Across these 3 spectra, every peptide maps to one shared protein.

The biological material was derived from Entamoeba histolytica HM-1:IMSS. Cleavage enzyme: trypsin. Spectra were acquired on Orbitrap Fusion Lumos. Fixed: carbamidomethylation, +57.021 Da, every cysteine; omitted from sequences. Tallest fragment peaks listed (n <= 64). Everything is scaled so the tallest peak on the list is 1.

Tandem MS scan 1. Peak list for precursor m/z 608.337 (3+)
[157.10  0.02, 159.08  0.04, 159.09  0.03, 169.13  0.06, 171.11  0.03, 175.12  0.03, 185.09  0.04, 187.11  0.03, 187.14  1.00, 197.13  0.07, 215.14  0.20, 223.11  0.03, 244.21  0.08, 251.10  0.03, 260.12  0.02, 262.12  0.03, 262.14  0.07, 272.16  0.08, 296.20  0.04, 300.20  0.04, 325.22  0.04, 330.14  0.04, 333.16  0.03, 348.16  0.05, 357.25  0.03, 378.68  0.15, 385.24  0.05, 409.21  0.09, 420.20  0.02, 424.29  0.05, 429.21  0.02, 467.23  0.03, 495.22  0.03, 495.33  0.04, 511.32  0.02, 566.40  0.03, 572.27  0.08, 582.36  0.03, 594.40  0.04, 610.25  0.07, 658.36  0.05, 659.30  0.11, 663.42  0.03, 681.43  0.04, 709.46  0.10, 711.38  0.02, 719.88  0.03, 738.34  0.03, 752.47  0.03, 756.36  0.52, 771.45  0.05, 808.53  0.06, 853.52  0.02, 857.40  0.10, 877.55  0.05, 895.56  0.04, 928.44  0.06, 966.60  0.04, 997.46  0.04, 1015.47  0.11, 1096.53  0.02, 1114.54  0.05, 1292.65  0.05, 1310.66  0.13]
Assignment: TIGIKPVVSATPSYFDK - 0.99
Peak labels:
int. PS-CO 157.10
int. SA 159.08
int. IG 171.11
int. PS 185.09
int. VS 187.11
a2 187.14
b2-H2O 197.13
b2 215.14
int. SY-CO 223.11
int. SY 251.10
int. SAT 260.12
y2 262.14
b3 272.16
int. PVV 296.20
int. KPV 325.22
int. PSY-H2O 330.14
int. PSY 348.16
a4 357.25
y6^2 378.68
b4 385.24
y3 409.21
y7-H2O^2 420.20
int. KPVV 424.29
y7^2 429.21
int. PSYF 495.22
b5-H2O 495.33
y4 572.27
int. PSYFD 610.25
y5 659.30
b7 709.46
y13-NH3^2 711.38
y13^2 719.88
y6-H2O 738.34
y6 756.36
b8 808.53
y7 857.40
b9-H2O 877.55
b9 895.56
y8 928.44
b10 966.60
y9-H2O 997.46
y9 1015.47
y10-H2O 1096.53
y10 1114.54
y12-H2O 1292.65
y12 1310.66

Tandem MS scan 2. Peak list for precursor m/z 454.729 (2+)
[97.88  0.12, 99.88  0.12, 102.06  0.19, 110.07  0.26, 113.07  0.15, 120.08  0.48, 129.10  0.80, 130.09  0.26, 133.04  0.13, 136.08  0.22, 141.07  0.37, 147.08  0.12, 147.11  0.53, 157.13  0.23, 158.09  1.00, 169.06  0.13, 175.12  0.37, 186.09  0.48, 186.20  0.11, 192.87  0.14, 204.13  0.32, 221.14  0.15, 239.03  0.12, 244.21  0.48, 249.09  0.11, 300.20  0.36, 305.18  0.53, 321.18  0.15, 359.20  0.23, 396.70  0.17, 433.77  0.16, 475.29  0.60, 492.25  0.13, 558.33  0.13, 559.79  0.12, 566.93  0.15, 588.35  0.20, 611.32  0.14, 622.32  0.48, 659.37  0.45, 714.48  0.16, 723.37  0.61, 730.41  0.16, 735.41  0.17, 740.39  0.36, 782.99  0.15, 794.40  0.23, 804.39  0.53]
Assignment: NATM[Oxidation]GITGK - 0.99
Peak labels:
y1-H2O 129.10
y1-NH3 130.09
y1 147.11
a2 158.09
b2-NH3 169.06
b2 186.09
y2 204.13
y3 305.18
y5 475.29
y6-CH4SO 558.33
y6 622.32
y7-CH4SO 659.37
y7 723.37
y8-CH4SO 730.41

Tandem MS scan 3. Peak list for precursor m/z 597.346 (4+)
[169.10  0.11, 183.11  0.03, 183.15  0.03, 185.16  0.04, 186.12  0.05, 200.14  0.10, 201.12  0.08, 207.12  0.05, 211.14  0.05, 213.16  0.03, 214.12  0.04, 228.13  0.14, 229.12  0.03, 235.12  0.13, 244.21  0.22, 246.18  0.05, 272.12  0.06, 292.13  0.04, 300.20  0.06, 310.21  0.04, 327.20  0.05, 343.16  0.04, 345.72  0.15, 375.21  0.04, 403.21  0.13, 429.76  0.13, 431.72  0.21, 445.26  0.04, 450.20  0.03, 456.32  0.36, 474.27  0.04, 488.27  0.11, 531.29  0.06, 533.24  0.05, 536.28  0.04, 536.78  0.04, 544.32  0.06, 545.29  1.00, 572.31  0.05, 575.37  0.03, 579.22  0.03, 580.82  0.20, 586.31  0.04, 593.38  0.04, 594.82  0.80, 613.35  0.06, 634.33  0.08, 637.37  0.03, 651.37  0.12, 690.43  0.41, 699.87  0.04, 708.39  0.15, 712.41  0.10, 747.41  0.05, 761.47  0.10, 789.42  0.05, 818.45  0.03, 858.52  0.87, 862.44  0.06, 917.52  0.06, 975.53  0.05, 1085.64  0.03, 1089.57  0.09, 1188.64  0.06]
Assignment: DGVKPHIDINVLNIPAPHPLVK - 0.99
Peak labels:
int. PA 169.10
int. IP-CO 183.15
int. VL-CO 185.16
int. NV-CO 186.12
int. IN-CO 200.14
int. ID-CO 201.12
int. PH-CO 207.12
int. IP 211.14
int. VL 213.16
int. NV 214.12
int. IN 228.13
int. ID 229.12
int. PH 235.12
y2 246.18
b3 272.12
int. PLV 310.21
int. INV 327.20
int. DIN 343.16
y6^2 345.72
int. PAPH 403.21
y8^2 429.76
b8^2 431.72
int. PHPL 445.26
y4 456.32
b9^2 488.27
b10-H2O^2 536.28
b10-NH3^2 536.78
int. PHPLV 544.32
b10^2 545.29
b11-NH3^2 586.31
y5 593.38
b11^2 594.82
int. PAPHPL 613.35
b6 634.33
b12^2 651.37
y6 690.43
b13-NH3^2 699.87
b13^2 708.39
b7 747.41
y7 761.47
y8 858.52
b8 862.44
b9 975.53
y10 1085.64
b10 1089.57
b11 1188.64

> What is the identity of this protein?
adenylyl-sulfate kinase (EHI_179080, C4LUW9).

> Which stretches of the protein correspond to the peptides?
NATMGITGK (115-123), DGVKPHIDINVLNIPAPHPLVK (171-192), TIGIKPVVSATPSYFDK (247-263).

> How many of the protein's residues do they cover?
48 of its 477 residues (10%).